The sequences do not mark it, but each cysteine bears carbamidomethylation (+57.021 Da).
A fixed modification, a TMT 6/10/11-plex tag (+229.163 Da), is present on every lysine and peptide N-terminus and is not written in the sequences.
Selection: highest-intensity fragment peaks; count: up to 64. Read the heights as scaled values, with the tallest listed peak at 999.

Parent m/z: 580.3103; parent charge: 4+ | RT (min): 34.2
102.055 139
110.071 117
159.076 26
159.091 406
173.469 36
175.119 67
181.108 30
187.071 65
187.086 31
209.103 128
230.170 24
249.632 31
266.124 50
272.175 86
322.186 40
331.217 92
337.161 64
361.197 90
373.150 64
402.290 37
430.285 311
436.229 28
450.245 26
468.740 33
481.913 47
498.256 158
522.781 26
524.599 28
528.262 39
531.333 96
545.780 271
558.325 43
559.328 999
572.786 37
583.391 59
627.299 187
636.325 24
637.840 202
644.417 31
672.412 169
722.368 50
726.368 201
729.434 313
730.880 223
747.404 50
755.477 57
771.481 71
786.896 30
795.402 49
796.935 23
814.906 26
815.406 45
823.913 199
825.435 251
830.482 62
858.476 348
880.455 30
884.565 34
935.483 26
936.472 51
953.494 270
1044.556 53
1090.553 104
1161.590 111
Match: TVELGEWIAHQVVEHWR
Confidence: 0.99
Runners-up: none in contention
Modified residues: only the fixed ones
Calculated monoisotopic mass: 2317.2170 Da
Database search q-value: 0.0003
Protein: Uncharacterized protein (CTHT_0057500, G0SCJ9)
Location: 123-139
Taxon: Chaetomium thermophilum
Precursor neutral mass: 2317.212 Da
Order not shown by the fragments: none
Peak labels: 559.33 -> b3, 159.09 -> imm W, 858.48 -> b6, 729.43 -> b5, 430.29 -> b2, 545.78 -> y8++, 953.49 -> y7, 825.44 -> y6, 730.88 -> y11++, 637.84 -> y10++, 726.37 -> y5, 823.91 -> y13++, 627.30 -> y4, 672.41 -> b4, 498.26 -> y3, 102.06 -> imm E, 209.10 -> internal AH, 110.07 -> imm H, 1161.59 -> y9, 1090.55 -> y8, 531.33 -> a3, 331.22 -> b1, 361.20 -> y2, 175.12 -> y1, 187.07 -> internal GE, 373.15 -> internal GEW, 337.16 -> internal AHQ, 830.48 -> a6, 1044.56 -> b7, 936.47 -> y7-NH3, 722.37 -> y11-NH3++, 266.12 -> internal HQ, 747.40 -> b11++, 795.40 -> y12++, 815.41 -> y13-NH3++, 322.19 -> internal IAH, 402.29 -> a2, 572.79 -> y9-NH3++, 468.74 -> y7-NH3++, 644.42 -> a4, 249.63 -> y3++, 181.11 -> internal AH-CO, 880.46 -> y14++, 436.23 -> internal AHQV, 159.08 -> internal GE-CO, 450.25 -> internal IAHQ, 814.91 -> y13-H2O++, 935.48 -> y7-H2O, 230.17 -> tag ion, 796.94 -> b12++

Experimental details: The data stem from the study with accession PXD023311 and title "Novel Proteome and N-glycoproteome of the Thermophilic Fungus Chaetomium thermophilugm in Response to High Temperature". Sample organism: Thermochaetoides thermophila. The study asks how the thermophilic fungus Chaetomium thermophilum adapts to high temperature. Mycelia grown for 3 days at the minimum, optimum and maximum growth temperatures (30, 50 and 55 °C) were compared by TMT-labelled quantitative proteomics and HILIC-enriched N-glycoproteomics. Conditions of this sample: strain: CGMCC 3.17990; material: mycelium; medium: CCM medium; time: 3 days growth; temperature: 30, 50 and 55 °C mixed in one TMT set; fraction: 13. Digestion was done with trypsin. The mass spectrometer used was Q Exactive Plus, with HCD as the fragmentation method.